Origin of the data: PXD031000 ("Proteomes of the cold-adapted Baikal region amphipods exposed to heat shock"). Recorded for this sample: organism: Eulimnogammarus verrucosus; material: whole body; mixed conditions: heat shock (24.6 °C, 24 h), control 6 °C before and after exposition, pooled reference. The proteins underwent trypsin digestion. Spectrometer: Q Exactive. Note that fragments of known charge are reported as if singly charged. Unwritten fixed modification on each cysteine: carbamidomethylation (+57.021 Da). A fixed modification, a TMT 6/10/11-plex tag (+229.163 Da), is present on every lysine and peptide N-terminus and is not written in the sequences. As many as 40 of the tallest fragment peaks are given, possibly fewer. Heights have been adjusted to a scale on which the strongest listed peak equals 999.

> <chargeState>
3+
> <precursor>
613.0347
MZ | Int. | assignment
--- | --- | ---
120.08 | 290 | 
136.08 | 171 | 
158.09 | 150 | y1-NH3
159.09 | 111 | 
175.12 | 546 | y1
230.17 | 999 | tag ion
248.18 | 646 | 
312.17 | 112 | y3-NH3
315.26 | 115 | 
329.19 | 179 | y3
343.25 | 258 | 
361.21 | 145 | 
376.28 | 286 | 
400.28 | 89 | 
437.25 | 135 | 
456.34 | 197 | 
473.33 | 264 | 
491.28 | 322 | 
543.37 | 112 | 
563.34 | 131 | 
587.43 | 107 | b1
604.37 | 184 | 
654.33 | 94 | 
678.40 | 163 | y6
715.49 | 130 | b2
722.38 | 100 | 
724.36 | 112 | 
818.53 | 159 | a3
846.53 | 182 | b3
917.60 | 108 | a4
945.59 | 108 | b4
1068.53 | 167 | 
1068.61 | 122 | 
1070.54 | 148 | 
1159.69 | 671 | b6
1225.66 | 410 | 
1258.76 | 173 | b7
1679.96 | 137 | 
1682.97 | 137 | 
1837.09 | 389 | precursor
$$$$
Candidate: KQMVVDVLHPGR
Assignment confidence: confident
Modified residues: only the fixed ones | Molecular formula: C76[13C]8H143N21[15N]2O20S | Calculated mass: 1836.0810 Da | Intensity explained: 46% | Bonds covered: 8 of 11 | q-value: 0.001 | Stretches of unproven order: V5-D6, L8-H9, P10-G11